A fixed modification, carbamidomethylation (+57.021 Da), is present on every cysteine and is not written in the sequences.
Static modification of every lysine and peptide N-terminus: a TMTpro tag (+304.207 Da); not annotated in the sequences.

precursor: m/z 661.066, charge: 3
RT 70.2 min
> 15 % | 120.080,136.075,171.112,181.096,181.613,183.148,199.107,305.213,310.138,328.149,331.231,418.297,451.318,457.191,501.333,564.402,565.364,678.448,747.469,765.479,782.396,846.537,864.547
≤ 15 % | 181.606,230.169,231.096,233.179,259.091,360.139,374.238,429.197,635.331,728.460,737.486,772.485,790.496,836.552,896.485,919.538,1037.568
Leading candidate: LFLSVPTEEPLK 99%
Molecular formula: C81[13C]14H155N15[15N]4O25 | Share of listed intensity explained: 80% | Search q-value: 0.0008 | From protein: GRAM domain-containing protein 2B (GRAMD2B, Q96HH9) | Position in protein: 115-126 | Precursor neutral mass: 1980.176 Da
Ion assignments:
m/z 451.318: y1
m/z 564.402: y2
m/z 331.231: y3++
m/z 790.496: y4
m/z 919.538: y5
m/z 418.297: b1
m/z 565.364: b2
m/z 678.448: b3
m/z 765.479: b4
m/z 864.547: b5
m/z 772.485: y4-H2O
m/z 747.469: b4-H2O
m/z 846.537: b5-H2O
m/z 737.486: a4
m/z 836.552: a5
m/z 171.112: internal PT-CO
m/z 181.096: internal PT-H2O
m/z 199.107: internal PT
m/z 231.096: internal TE
m/z 259.091: internal EE
m/z 310.138: internal PTE-H2O
m/z 328.149: internal PTE
m/z 360.139: internal TEE
m/z 457.191: internal PTEE
m/z 120.080: imm(F)
m/z 305.213: cleaved tag

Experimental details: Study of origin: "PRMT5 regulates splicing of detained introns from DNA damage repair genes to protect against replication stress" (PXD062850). Species of origin: Homo sapiens. Recorded for this sample: material: Merkel cell carcinoma cells. Proteolytic enzyme: trypsin. The instrument was Orbitrap Eclipse, and the fragmentation method was HCD.